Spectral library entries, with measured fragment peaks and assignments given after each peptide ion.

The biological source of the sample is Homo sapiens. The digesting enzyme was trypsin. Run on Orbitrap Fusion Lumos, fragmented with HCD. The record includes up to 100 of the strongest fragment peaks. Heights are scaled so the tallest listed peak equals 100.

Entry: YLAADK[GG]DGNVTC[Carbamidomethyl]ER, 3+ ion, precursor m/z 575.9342
146.973, 6.1
151.138, 7.8
155.830, 8.2
178.221, 59.2
249.160, 100.0 = a2
277.155, 36.7 = b2
285.793, 7.9
301.254, 7.9
304.162, 11.4 = y2
315.205, 16.0
355.071, 20.5
358.169, 10.4
429.217, 11.0
464.193, 13.2 = y3
548.297, 23.3
550.163, 10.9
565.242, 88.1 = y4
596.771, 19.5 = y9²⁺
654.285, 14.1 = y10²⁺
664.311, 25.1 = y5
689.803, 13.2 = y11²⁺
725.325, 32.4 = y12²⁺
835.375, 32.8 = y7
910.473, 12.2
950.399, 47.0 = y8
Certainty: 0.99

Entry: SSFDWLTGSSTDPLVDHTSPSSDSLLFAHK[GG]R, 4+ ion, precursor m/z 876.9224
159.091, 19.4 = imm. W
175.118, 9.5 = y1
178.210, 100.0
178.229, 34.3
215.139, 11.6 = internal LT
263.102, 12.3 = internal FD
275.625, 9.2
302.115, 10.9 = internal DW
304.132, 10.7 = b3-H2O
417.256, 10.0 = y2
437.167, 33.0 = b4
536.205, 10.2
554.316, 21.9 = y3
595.252, 19.4 = a5
605.233, 15.0 = b5-H2O
623.246, 13.7 = b5
625.352, 31.3 = y4
626.370, 9.6
631.281, 8.9
725.713, 9.7
736.355, 15.7
736.888, 14.9
741.050, 37.0 = y19³⁺
772.421, 42.7 = y5
780.406, 11.6
842.750, 19.6
843.071, 14.4
848.451, 14.8
871.431, 19.4
872.095, 13.7
884.786, 14.9
885.499, 27.0 = y6
890.104, 38.6 = y24³⁺
898.959, 19.7 = y15²⁺
899.457, 25.6 = y15²⁺ isotope
923.783, 76.7 = y25³⁺
934.413, 13.8
956.469, 35.7 = y16²⁺
961.818, 29.8
1006.996, 16.2
1023.825, 14.0
1111.071, 92.3 = y19²⁺
1115.612, 13.6
1200.663, 24.8
1263.116, 18.4
1306.118, 14.0
1306.645, 16.5
1334.630, 14.7
1385.675, 12.9
1473.766, 12.5
1979.184, 11.3
Certainty: 0.99

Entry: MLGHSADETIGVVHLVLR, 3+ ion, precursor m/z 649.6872
167.092, 7.9 = internal GH-CO
175.118, 22.6 = y1
178.203, 18.9
178.222, 92.6
185.224, 7.4
189.727, 8.5
189.933, 8.0
195.086, 8.6 = internal GH
217.137, 22.7 = a2
319.210, 38.4 = y5²⁺
342.101, 8.8
368.745, 24.0 = y6²⁺
387.270, 22.2 = y3
411.217, 22.7
446.791, 26.4 = y8²⁺
462.707, 10.3
471.705, 12.1 = b9²⁺
500.357, 46.5 = y4
543.640, 11.1
549.303, 13.7 = y15³⁺
556.766, 10.6 = b11²⁺
562.310, 10.6
568.313, 34.3 = y16³⁺
597.282, 12.8 = b6
618.380, 11.7 = y11²⁺
637.300, 12.2
637.416, 78.9 = y5
643.685, 16.2 = precursor-H2O³⁺
711.407, 12.7 = y13²⁺
724.357, 15.8 = b14²⁺
736.483, 63.2 = y6
754.929, 24.4 = y14²⁺
835.547, 14.1 = y7
841.346, 19.3 = b8
851.975, 17.6 = y16²⁺
852.451, 12.9
856.584, 18.4
892.574, 100.0 = y8
924.399, 17.7 = b9-H2O
925.385, 12.0
942.399, 49.5 = b9
1005.658, 21.1 = y9
1055.479, 12.0 = b10
1106.705, 15.2 = y10
1112.505, 38.9 = b11
1211.562, 18.6 = b12
Certainty: 0.99